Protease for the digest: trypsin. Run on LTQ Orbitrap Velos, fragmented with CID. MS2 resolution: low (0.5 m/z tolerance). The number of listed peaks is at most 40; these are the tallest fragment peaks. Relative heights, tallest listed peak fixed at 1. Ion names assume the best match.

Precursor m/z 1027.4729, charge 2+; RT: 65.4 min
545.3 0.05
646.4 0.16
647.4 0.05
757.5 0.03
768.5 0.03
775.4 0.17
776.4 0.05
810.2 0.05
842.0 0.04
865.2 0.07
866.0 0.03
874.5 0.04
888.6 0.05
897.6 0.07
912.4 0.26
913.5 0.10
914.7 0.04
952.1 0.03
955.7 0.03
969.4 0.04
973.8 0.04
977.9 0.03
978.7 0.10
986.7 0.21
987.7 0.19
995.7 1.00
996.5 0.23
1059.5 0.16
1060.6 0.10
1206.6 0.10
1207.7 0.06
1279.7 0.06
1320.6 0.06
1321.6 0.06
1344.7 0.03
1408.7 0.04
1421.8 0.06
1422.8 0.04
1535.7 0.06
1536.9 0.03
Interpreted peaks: 545.3 y5, 646.4 y6, 775.4 y7, 912.4 y8, 1059.5 y9, 1206.6 y10, 1320.6 y11, 1421.8 y12, 1535.7 y13, 768.5 y13(2+), 842.0 y14(2+), 955.7 y16(2+), 995.7 b9, 1279.7 b11, 1408.7 b12, 757.5 y7-H2O, 647.4 y6 13C, 776.4 y7 13C, 913.5 y8 13C, 996.5 b9 13C, 1060.6 y9 13C, 1207.7 y10 13C, 1321.6 y11 13C, 1422.8 y12 13C, 1536.9 y13 13C
Ranked matches:
1. SGVQM(ox)NTNFFHETGLEAR [almost certain]
PTMs: oxidation on M5
Formula: C87H132N26O30S
Calculated mass: 2052.9323 Da
Precursor error: -0.5 ppm
Intensity explained: 75%
Order not shown by the fragments: S1-G2, V3-Q4, G14-R18